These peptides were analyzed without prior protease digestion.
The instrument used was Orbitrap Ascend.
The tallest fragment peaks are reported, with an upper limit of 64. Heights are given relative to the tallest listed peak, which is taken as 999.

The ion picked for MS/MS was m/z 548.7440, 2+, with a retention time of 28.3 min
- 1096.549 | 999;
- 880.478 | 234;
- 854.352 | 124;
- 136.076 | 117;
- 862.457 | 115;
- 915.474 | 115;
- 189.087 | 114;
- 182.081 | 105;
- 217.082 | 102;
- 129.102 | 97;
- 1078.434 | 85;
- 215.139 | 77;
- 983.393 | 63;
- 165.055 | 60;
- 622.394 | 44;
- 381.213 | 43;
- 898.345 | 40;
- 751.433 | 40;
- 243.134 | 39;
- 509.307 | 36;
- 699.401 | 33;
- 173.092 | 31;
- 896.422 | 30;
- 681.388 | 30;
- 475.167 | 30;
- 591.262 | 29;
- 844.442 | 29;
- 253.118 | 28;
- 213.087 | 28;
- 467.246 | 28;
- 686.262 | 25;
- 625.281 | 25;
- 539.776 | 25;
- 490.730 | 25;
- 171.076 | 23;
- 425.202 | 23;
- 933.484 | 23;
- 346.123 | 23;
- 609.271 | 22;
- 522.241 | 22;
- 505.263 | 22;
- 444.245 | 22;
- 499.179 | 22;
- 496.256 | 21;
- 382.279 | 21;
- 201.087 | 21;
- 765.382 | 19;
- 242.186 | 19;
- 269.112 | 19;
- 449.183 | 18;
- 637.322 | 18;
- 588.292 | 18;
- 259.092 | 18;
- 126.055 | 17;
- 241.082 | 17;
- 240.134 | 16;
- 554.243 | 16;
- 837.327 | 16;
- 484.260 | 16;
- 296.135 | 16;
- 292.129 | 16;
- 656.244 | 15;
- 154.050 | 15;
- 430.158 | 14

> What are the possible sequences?
IENDAEKDY (confidence 99%)

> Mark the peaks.
136.076,immonium Y
182.081,y1
215.139,a2
243.134,b2
269.112,y4-NH3^2
425.202,y3
554.243,y4
625.281,y5
837.327,y7-NH3
854.352,y7
983.393,y8
Probable second peptide in the scan: SEEELKKAY (2+), giving b2 217.082, y2 253.118, b3 346.123, y3 381.213, b4 475.167, y4 509.307, y5 622.394, y6 751.433, b7 844.442, y7 880.478, b8 915.474